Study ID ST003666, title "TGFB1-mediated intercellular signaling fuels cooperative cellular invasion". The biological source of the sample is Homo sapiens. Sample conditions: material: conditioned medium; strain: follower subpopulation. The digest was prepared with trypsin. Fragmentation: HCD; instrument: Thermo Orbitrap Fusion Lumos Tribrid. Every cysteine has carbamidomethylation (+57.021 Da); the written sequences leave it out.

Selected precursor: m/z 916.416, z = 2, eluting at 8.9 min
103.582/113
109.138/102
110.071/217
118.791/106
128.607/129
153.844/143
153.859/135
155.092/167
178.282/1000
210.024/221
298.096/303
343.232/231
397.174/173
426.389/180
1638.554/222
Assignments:
  343.23 y3
  298.10 b2
  110.07 imm. H
Possible identities:
1) HCVATVCGQTCTNPVK, 60%